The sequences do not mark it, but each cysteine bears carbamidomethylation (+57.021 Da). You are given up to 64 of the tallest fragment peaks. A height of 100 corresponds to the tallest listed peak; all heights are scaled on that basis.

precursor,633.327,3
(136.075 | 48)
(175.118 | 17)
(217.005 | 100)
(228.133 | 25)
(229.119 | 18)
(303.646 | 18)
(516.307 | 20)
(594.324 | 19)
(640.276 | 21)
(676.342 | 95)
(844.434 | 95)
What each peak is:
676.342 → y5
844.434 → y7
228.133 → int IN
516.307 → y4
594.324 → b6-H2O
229.119 → b2
175.118 → y1
Candidate: LDGVINIDVDPACLVER
Posterior probability: 90%
Formula: C81H136N22O28S
Calculated monoisotopic mass: 1896.9615 Da
Intensity explained: 60%
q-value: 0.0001
Protein match: Adenylate kinase (adk, Q8DS33)
Species: Streptococcus mutans
Neutral mass: 1896.959 Da
Residues the ladder does not order: L1-D2, G3-D10, P11-A12, L14-E16

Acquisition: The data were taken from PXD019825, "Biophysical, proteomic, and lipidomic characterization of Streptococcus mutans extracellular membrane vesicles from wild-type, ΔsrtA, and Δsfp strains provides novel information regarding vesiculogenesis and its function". Material from Streptococcus mutans serotype C was analysed. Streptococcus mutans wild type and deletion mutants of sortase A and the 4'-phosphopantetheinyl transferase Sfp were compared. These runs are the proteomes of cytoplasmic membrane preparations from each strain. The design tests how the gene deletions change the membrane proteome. Experimental condition: material: cytoplasmic membrane; medium: Terleckyj defined medium; genotype: sfp deletion. Cleavage enzyme: trypsin. Spectrometer: Q Exactive HF.